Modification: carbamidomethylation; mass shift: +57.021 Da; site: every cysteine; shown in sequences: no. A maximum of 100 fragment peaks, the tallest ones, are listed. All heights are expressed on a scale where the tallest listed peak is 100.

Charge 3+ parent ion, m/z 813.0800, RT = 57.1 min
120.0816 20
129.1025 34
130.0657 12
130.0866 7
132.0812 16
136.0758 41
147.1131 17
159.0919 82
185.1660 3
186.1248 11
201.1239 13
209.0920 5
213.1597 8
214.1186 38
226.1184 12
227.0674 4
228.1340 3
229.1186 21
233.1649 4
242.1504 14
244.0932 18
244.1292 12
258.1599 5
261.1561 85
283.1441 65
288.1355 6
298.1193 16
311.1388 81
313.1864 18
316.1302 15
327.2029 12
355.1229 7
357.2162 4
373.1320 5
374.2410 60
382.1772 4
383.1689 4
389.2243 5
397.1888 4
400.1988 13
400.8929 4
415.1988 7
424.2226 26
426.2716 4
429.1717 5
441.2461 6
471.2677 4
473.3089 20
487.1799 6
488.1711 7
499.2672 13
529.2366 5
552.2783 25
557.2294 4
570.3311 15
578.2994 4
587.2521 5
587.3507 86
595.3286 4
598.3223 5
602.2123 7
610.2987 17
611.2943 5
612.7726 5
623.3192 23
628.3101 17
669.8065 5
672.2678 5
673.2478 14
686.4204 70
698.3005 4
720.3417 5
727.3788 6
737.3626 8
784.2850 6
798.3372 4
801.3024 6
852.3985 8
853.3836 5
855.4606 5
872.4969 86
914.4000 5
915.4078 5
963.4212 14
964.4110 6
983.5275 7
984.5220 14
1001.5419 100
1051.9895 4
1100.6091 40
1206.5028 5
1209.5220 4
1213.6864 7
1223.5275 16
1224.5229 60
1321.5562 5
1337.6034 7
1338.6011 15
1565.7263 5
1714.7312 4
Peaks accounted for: 147.1131 -> y1+ +K | 261.1561 -> y2+ +N | 374.2410 -> y3+ +L | 473.3089 -> y4+ +V | 587.3507 -> y5+ +N | 686.4204 -> y6+ +V | 872.4969 -> y7+ +W | 1001.5419 -> y8+ +E | 1100.6091 -> y9+ +V | 1213.6864 -> y10+ +L | 311.1388 -> b2+ +YF | 424.2226 -> b3+ +L | 552.2783 -> b4+ +Q | 623.3192 -> b5+ +A | 737.3626 -> b6+ +N | 1223.5275 -> b10+ | 129.1025 -> y1-H2O+ | 130.0866 -> y1-NH3+ | 244.1292 -> y2-NH3+ | 357.2162 -> y3-NH3+ | 983.5275 -> y8-H2O+ | 984.5220 -> y8-NH3+ | 720.3417 -> b6-NH3+ | 963.4212 -> b8-NH3+ | 1206.5028 -> b10-NH3+ | 283.1441 -> a2+ | 595.3286 -> a5+ | 185.1660 -> internal LV-CO | 186.1248 -> internal VN-CO | 201.1239 -> internal DL-CO | 213.1597 -> internal LV | 214.1186 -> internal VN | 228.1340 -> internal LN | 229.1186 -> internal DL | 242.1504 -> internal LQ | 244.0932 -> internal DQ | 288.1355 -> internal EW-CO | 298.1193 -> internal EW-H2O | 313.1864 -> internal LQA | 316.1302 -> internal EW | 327.2029 -> internal NVL | 397.1888 -> internal VEW-H2O | 400.1988 -> internal WVN | 415.1988 -> internal VEW | 426.2716 -> internal VNVL | 429.1717 -> internal QAND | 441.2461 -> internal NVLN | 487.1799 -> internal DQQD | 499.2672 -> internal WVNV | 120.0816 -> immonium F | 136.0758 -> immonium Y | 159.0919 -> immonium W | 1224.5229 -> b10+ isotope
Proposed sequence: YFLQANDQQDLVEWVNVLNK at M+1, probability 80%; YFLQANDQ(deam)QDLVEWVNVLNK, probability 5%
The extra dalton could be deamidation or an isotope peak.
Protein match: Pleckstrin homology domain-containing family A member 1 (PLEKHA1, Q9HB21) | Protein positions: 90-109 | Species: Homo sapiens | Neutral mass: 2436.218 Da (M+1 peak)

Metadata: The sample analysed here came from Homo sapiens. Proteins were digested with trypsin. Ion dissociation was performed by HCD.